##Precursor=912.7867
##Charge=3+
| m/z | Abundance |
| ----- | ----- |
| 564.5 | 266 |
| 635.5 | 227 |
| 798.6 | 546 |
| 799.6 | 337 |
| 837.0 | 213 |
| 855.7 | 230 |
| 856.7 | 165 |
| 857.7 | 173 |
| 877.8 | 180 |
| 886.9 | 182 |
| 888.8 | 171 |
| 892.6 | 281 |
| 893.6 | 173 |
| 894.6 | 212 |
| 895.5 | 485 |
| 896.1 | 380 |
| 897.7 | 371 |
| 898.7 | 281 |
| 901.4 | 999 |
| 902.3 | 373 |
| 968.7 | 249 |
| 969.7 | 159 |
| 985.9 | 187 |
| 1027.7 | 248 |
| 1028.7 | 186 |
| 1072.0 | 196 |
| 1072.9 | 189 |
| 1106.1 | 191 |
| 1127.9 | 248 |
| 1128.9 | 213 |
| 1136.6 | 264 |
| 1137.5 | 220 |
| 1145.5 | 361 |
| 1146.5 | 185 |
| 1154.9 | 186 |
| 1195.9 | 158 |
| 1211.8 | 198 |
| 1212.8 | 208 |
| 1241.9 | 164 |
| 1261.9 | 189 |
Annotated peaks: 855.7 is y7, 1127.9 is y10 +GSQ, 564.5 is y10++, 1241.9 is y11 +N, 1136.6 is b12, 877.8 is b19++, 1145.5 is b23++, 1195.9 is b24++ +T, 1128.9 is y10 iso1, 1137.5 is b12 iso1
Peptide call: HTGPGVLSMANAGSNTNGSQFFITTVK, 0.90
PTMs: none
Precursor mass error: +1.7 ppm
Bond coverage: 7 of 26
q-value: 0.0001
Measured neutral mass: 2735.338 Da
Residues whose order the peaks leave open: H1-A12, G13-T16, G18-S19, F21-I23, T25-K27

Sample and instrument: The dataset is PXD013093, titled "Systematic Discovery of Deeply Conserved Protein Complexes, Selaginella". The sample analysed here came from Selaginella moellendorffii. Proteins were subjected to digestion with trypsin. Which instrument? Orbitrap Fusion Lumos. Fragment tolerance: 0.5 m/z.